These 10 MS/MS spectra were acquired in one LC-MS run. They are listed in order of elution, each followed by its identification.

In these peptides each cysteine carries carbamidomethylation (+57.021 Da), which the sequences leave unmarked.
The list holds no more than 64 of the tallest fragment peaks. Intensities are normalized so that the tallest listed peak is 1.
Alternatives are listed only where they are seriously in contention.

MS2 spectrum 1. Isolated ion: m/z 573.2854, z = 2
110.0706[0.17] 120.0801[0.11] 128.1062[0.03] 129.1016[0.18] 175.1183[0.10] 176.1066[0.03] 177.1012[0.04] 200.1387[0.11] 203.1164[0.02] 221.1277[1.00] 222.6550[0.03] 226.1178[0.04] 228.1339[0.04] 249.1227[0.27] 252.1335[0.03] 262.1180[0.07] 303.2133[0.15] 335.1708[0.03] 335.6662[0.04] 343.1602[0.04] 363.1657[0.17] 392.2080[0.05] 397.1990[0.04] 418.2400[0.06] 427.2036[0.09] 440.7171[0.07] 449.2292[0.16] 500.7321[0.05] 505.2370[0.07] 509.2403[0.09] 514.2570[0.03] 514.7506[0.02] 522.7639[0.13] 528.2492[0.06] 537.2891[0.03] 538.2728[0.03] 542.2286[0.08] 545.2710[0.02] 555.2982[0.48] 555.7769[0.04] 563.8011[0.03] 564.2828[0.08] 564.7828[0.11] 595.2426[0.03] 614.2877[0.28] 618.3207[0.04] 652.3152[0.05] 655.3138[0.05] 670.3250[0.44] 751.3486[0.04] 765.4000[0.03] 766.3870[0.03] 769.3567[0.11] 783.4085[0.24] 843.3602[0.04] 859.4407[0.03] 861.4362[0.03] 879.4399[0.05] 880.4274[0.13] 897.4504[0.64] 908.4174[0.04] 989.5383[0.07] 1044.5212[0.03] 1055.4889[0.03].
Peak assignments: 303.2133 = y2, 418.2400 = y3, 555.2982 = y4, 670.3250 = y5, 335.6662 = y5 2+, 783.4085 = y6, 392.2080 = y6 2+, 897.4504 = y7, 449.2292 = y7 2+, 1044.5212 = y8, 522.7639 = y8 2+, 249.1227 = b2, 363.1657 = b3, 843.3602 = b7, 129.1016 = y1-H2O, 537.2891 = y4-H2O, 538.2728 = y4-NH3, 652.3152 = y5-H2O, 765.4000 = y6-H2O, 766.3870 = y6-NH3, 879.4399 = y7-H2O, 880.4274 = y7-NH3, 440.7171 = y7-NH3 2+, 221.1277 = a2, 335.1708 = a3, 564.2828 = prec-H2O 2+, 200.1387 = int. NI-CO, 228.1339 = int. NI, 262.1180 = int. FN, 343.1602 = int. NID, 110.0706 = imm H, 120.0801 = imm F, 564.7828 = prec-H2O 2+ isotope
First choice: TFNIDHDRK
Reliability: 99%
Modifications: none; Share of listed intensity explained: 76%; Cleavages seen: 7 of 8; From protein: Candidate beta-glycosidase Glycoside hydrolase family 30 (Fjoh_1563, A5FJM1); Protein's organism: Flavobacterium johnsoniae

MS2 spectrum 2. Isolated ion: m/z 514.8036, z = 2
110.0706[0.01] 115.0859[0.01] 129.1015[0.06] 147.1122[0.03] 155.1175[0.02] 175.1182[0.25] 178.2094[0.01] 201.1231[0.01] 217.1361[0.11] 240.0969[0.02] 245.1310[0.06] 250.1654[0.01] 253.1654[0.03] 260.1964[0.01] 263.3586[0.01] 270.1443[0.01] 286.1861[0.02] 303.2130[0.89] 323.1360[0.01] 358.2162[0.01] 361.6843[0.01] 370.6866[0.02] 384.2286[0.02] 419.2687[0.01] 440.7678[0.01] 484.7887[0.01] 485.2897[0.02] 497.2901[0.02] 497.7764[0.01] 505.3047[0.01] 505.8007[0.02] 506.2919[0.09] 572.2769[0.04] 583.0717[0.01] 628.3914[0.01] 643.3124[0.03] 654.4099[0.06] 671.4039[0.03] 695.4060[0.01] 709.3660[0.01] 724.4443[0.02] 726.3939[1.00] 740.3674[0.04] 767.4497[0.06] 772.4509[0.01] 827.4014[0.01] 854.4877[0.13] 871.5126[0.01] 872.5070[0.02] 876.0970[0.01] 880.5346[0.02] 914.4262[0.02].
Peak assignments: 175.1182 = y1, 303.2130 = y2, 245.1310 = b2, 358.2162 = b3, 726.3939 = b6, 854.4877 = b7, 286.1861 = y2-NH3, 767.4497 = y6-NH3, 384.2286 = y6-NH3 2+, 880.5346 = y7-NH3, 440.7678 = y7-NH3 2+, 497.2901 = b4-NH3, 709.3660 = b6-NH3, 217.1361 = a2, 505.8007 = prec-H2O 2+, 506.2919 = prec-NH3 2+
First choice: MIIRPDKR
Reliability: 95%
Modifications: none; Share of listed intensity explained: 79%; Cleavages seen: 4 of 7; From protein: NADH:ubiquinone reductase (non-electrogenic) (Fjoh_2851, A5FFZ2); Protein's organism: Flavobacterium johnsoniae

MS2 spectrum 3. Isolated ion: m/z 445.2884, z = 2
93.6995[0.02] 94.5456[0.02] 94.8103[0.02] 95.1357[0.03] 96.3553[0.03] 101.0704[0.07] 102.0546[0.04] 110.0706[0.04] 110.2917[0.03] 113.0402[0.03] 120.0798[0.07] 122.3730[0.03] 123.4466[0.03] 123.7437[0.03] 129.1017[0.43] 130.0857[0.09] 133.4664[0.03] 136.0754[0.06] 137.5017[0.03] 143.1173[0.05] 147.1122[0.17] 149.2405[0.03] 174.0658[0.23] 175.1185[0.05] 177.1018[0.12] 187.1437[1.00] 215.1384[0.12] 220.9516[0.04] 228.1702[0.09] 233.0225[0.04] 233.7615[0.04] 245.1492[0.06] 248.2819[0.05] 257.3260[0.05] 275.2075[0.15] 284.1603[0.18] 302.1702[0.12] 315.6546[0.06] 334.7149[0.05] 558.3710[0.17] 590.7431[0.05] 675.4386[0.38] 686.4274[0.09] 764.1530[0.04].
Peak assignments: 147.1122 = y1, 275.2075 = y2, 675.4386 = y6, 215.1384 = b2, 302.1702 = b3, 129.1017 = y1-H2O, 130.0857 = y1-NH3, 284.1603 = b3-H2O, 187.1437 = a2, 228.1702 = int. VK
First choice: TISTIVKK
Reliability: 90%
Modifications: none; Share of listed intensity explained: 60%; Cleavages seen: 4 of 7; From protein: GatB/Yqey domain protein (Fjoh_1815, A5FIX2); Protein's organism: Flavobacterium johnsoniae

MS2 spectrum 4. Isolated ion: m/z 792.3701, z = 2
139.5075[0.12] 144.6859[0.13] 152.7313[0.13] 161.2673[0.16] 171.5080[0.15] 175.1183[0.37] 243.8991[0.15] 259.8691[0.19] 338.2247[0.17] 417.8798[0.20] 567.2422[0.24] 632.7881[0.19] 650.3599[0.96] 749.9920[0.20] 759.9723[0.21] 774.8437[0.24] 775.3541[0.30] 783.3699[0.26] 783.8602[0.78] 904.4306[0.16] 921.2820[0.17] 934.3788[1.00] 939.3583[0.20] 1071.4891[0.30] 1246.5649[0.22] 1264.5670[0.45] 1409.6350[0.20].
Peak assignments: 175.1183 = y1, 650.3599 = y5, 1264.5670 = y11, 632.7881 = y11 2+, 934.3788 = b8, 567.2422 = b10 2+, 1246.5649 = b11, 1409.6350 = b12, 783.3699 = prec-H2O 2+, 783.8602 = prec-NH3 2+
First choice: YRGHSMSDAQLYR
Reliability: 90%
Modifications: none; Share of listed intensity explained: 59%; Cleavages seen: 5 of 12; From protein: Pyruvate dehydrogenase E1 component subunit alpha (pdhA, A5FJN8); Protein's organism: Flavobacterium johnsoniae

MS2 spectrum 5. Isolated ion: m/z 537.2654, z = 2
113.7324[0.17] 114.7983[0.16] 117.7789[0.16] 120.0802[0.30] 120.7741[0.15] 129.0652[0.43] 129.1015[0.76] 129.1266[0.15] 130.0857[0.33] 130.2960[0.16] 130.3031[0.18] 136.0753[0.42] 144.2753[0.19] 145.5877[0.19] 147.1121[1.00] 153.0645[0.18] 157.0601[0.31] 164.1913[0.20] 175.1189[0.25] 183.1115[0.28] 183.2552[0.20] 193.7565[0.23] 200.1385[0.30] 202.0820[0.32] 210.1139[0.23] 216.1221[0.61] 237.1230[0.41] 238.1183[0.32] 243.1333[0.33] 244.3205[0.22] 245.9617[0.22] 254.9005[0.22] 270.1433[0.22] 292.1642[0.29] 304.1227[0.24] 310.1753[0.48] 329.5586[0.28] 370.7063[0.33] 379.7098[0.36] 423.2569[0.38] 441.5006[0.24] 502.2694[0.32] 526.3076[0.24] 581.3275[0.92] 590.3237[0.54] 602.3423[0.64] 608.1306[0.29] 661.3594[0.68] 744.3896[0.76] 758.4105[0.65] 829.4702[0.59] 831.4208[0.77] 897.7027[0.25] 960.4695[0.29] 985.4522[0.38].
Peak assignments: 147.1121 = y1, 310.1753 = y2, 423.2569 = y3, 581.3275 = y5, 744.3896 = y6, 831.4208 = y7, 129.0652 = b2, 129.1015 = y1-H2O, 130.0857 = y1-NH3, 292.1642 = y2-H2O, 985.4522 = y9-NH3, 136.0753 = imm Y
First choice: AGNSYGTLYK
Reliability: 99%
Modifications: none; Share of listed intensity explained: 35%; Cleavages seen: 7 of 9; From protein: Chorismate synthase (aroC, A5FB38); Protein's organism: Flavobacterium johnsoniae

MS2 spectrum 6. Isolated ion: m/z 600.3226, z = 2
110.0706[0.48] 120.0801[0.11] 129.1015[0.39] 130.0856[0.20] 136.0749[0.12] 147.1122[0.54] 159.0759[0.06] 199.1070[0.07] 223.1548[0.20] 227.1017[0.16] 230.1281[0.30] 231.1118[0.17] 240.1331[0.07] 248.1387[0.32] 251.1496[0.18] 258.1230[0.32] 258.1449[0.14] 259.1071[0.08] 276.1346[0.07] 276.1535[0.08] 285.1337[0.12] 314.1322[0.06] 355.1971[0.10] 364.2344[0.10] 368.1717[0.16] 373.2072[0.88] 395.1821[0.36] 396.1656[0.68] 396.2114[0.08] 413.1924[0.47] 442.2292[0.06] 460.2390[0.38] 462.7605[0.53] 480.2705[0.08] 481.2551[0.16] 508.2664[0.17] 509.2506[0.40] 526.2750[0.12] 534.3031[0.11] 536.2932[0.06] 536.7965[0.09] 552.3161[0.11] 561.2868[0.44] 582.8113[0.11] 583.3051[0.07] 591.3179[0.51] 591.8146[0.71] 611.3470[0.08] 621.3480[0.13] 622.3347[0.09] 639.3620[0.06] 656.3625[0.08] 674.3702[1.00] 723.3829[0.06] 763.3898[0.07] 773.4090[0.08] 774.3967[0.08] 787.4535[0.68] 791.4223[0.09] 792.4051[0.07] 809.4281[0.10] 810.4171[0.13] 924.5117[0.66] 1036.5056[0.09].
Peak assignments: 147.1122 = y1, 276.1535 = y2, 373.2072 = y3, 460.2390 = y4, 561.2868 = y5, 674.3702 = y6, 787.4535 = y7, 462.7605 = y8 2+, 536.2932 = y9 2+, 276.1346 = b2, 413.1924 = b3, 526.2750 = b4, 639.3620 = b5, 129.1015 = y1-H2O, 130.0856 = y1-NH3, 258.1449 = y2-H2O, 355.1971 = y3-H2O, 442.2292 = y4-H2O, 656.3625 = y6-H2O, 258.1230 = b2-H2O, 259.1071 = b2-NH3, 395.1821 = b3-H2O, 396.1656 = b3-NH3, 508.2664 = b4-H2O, 509.2506 = b4-NH3, 621.3480 = b5-H2O, 622.3347 = b5-NH3, 723.3829 = b6-NH3, 809.4281 = b7-H2O, 810.4171 = b7-NH3, 1036.5056 = b9-NH3, 248.1387 = a2, 591.3179 = prec-H2O 2+, 591.8146 = prec-NH3 2+, 199.1070 = int. PE-CO, 223.1548 = int. HI-CO, 227.1017 = int. PE, 251.1496 = int. HI, 285.1337 = int. FH, 314.1322 = int. SPE, 364.2344 = int. HII, 110.0706 = imm H, 120.0801 = imm F
First choice: QFHIITSPEK
Reliability: 99%
Modifications: none; Share of listed intensity explained: 81%; Cleavages seen: 9 of 9; From protein: Heavy metal efflux pump, CzcA family (Fjoh_4482, A5FBD3); Protein's organism: Flavobacterium johnsoniae

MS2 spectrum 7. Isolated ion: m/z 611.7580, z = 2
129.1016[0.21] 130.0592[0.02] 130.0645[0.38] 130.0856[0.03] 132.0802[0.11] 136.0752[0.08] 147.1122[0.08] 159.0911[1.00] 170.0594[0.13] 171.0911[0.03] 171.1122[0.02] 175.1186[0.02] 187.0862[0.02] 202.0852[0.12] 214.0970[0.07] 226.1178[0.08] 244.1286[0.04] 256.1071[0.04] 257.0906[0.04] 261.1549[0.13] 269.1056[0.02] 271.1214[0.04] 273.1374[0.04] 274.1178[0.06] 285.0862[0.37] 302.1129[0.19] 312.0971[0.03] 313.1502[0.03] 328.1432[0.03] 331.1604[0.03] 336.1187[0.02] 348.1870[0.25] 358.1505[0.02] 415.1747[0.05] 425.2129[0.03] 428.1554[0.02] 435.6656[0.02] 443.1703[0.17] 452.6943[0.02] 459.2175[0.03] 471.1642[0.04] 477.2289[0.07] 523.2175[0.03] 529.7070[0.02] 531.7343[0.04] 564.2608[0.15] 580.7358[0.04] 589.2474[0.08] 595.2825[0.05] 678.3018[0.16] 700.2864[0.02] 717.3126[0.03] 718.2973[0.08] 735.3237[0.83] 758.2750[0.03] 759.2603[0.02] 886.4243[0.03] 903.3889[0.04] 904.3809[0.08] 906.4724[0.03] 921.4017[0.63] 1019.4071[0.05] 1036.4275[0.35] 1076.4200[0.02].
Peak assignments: 147.1122 = y1, 261.1549 = y2, 348.1870 = y3, 477.2289 = y4, 564.2608 = y5, 678.3018 = y6, 735.3237 = y7, 921.4017 = y8, 1036.4275 = y9, 302.1129 = b2, 129.1016 = y1-H2O, 130.0856 = y1-NH3, 244.1286 = y2-NH3, 331.1604 = y3-NH3, 459.2175 = y4-H2O, 717.3126 = y7-H2O, 718.2973 = y7-NH3, 903.3889 = y8-H2O, 904.3809 = y8-NH3, 452.6943 = y8-NH3 2+, 1019.4071 = y9-NH3, 274.1178 = a2, 358.1505 = int. WGN, 159.0911 = imm W
First choice: WDWGNSESNK
Reliability: 99%
Modifications: none; Share of listed intensity explained: 65%; Cleavages seen: 9 of 9; From protein: DUF2723 domain-containing protein (Fjoh_1626, A5FJG8); Protein's organism: Flavobacterium johnsoniae

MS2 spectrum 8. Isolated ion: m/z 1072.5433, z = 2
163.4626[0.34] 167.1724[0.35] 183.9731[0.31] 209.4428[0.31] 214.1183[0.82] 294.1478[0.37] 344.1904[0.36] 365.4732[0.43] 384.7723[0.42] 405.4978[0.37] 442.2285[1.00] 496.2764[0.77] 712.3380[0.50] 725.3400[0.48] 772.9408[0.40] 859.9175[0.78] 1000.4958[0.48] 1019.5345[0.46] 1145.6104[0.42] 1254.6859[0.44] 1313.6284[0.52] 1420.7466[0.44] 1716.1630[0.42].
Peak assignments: 496.2764 = y4, 725.3400 = y6, 1313.6284 = y11, 214.1183 = b2, 442.2285 = b4, 1145.6104 = b10, 859.9175 = b15-NH3 2+
First choice: VNLDIYLASRHHNDSYVK
Reliability: 90%
Modifications: none; Share of listed intensity explained: 43%; Cleavages seen: 6 of 17; From protein: Porin (Fjoh_1779, A5FJ03); Protein's organism: Flavobacterium johnsoniae

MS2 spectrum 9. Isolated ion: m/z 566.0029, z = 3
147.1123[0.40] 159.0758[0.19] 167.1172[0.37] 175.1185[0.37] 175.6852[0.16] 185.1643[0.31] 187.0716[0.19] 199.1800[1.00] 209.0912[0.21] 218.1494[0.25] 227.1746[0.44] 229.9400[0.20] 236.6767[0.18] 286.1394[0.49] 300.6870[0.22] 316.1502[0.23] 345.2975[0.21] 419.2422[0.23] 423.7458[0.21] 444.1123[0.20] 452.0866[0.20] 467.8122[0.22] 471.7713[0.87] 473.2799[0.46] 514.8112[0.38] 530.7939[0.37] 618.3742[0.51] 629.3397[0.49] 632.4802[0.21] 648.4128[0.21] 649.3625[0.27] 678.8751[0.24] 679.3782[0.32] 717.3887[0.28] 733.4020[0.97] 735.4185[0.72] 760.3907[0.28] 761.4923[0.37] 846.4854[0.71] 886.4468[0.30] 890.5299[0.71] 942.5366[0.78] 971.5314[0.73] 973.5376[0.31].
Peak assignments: 175.1185 = y1, 717.3887 = y6, 942.5366 = y8, 471.7713 = y8 2+, 629.3397 = y11 2+, 678.8751 = y12 2+, 735.4185 = y13 2+, 227.1746 = b2, 199.1800 = a2, 316.1502 = int. SID, 679.3782 = y12 2+ isotope
First choice: LILVSIDPKTDTPKR
Reliability: 90%
Modifications: none; Share of listed intensity explained: 34%; Cleavages seen: 6 of 14; From protein: Electron transport protein SCO1/SenC (Fjoh_2416, A5FH72); Protein's organism: Flavobacterium johnsoniae
Probable co-eluting peptide: ADVLDKALMR (2+), giving 187.0716 = b2, 286.1394 = b3, 419.2422 = y3, 618.3742 = y5, 733.4020 = y6, 846.4854 = y7

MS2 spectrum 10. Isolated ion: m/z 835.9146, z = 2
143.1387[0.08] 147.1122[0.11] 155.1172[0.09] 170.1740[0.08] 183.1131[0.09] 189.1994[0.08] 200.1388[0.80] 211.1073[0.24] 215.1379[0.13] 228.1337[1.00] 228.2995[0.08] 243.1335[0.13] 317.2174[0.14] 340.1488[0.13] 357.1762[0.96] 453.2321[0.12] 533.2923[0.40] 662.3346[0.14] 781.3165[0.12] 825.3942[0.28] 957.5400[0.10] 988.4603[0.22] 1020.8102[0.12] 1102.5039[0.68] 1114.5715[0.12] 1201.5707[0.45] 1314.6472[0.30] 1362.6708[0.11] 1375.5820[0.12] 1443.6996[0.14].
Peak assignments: 147.1122 = y1, 317.2174 = y3, 533.2923 = y5, 662.3346 = y6, 825.3942 = y7, 988.4603 = y8, 1102.5039 = y9, 1201.5707 = y10, 1314.6472 = y11, 1443.6996 = y12, 228.1337 = b2, 357.1762 = b3, 211.1073 = b2-NH3, 340.1488 = b3-NH3, 453.2321 = b4-NH3, 200.1388 = a2, 215.1379 = int. LE-CO, 243.1335 = int. LE
First choice: NLEIVNYYESEGLK
Reliability: 99%
Modifications: none; Share of listed intensity explained: 84%; Cleavages seen: 10 of 13; From protein: Heavy metal efflux pump, CzcA family (Fjoh_4462, A5FBE9); Protein's organism: Flavobacterium johnsoniae

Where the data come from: The sample derives from Flavobacterium johnsoniae UW101. The sample: strain: UW101; extract: SDS-PAGE gel bands, trypsin digest. The proteins were cleaved with trypsin. Run on Orbitrap Fusion Lumos.